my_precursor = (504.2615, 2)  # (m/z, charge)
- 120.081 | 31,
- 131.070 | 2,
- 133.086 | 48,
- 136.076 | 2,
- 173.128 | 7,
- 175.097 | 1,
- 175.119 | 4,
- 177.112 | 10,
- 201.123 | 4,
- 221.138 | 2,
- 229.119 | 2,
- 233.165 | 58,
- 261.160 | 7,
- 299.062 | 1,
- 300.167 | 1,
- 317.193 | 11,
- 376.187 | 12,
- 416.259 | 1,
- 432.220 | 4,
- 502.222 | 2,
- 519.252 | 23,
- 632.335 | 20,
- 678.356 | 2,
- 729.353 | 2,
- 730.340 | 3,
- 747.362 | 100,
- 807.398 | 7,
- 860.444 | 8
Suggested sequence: FLDDKQNK
Estimated confidence: 75%
Lower-ranked matches: FISEVQER, 10%
More than one peptide fits the precursor and some of the fragments.
Measured neutral mass: 1006.508 Da
Marked peaks, assuming the first:
y5	632.335
y7	860.444
b2	261.160
b3	376.187
b6	747.362
b6-H2O	729.353
b6-NH3	730.340
a2	233.165
int(LD-CO)	201.123
int(LD)	229.119
imm F	120.081

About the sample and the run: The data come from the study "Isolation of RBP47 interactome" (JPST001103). Sample from Arabidopsis thaliana. The sample: material: leaf; extract: anti-GFP immunoprecipitate, on-bead tryptic digest. The digest was prepared with trypsin. Analysis was carried out on LTQ Orbitrap.